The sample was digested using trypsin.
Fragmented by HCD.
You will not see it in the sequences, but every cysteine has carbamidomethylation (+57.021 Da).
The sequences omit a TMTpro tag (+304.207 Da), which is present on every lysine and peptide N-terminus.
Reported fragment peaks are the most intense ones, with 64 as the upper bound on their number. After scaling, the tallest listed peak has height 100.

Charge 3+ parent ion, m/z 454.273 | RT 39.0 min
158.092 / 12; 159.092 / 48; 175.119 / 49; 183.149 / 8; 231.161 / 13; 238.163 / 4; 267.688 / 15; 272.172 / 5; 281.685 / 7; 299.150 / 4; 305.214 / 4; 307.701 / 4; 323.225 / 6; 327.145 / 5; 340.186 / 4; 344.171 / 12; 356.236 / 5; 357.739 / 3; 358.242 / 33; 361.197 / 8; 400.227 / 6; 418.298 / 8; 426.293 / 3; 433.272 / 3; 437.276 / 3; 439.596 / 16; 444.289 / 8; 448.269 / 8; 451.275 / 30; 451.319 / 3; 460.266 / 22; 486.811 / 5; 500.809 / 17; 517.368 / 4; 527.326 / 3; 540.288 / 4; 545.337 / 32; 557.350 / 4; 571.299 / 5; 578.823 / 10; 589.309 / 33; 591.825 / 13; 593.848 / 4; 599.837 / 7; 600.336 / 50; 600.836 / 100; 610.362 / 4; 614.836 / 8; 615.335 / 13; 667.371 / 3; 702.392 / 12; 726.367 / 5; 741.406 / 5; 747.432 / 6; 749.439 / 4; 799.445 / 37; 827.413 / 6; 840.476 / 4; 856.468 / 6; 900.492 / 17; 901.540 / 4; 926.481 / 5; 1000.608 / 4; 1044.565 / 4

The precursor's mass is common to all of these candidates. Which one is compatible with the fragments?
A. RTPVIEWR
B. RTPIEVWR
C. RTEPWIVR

Which one? B, RTPIEVWR. b and y ions matched: 11 for A, 15 for B and 7 for C.

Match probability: 0.99
Labelled peaks: y1 (175.119), y2 (361.197), y3 (460.266), y4 (589.309), y5 (702.392), y6 (799.445), y6(2+) (400.227), y7 (900.492), b1(2+) (231.161), b2(2+) (281.685), b5 (901.540), b5(2+) (451.275), b6 (1000.608), b6(2+) (500.809), b7(2+) (593.848), y1-NH3 (158.092), y2-NH3 (344.171), y4-H2O (571.299), b2-NH3 (545.337), precursor-H2O(3+) (448.269), int PIE (340.186), Imm-W (159.092), intact tag (305.214)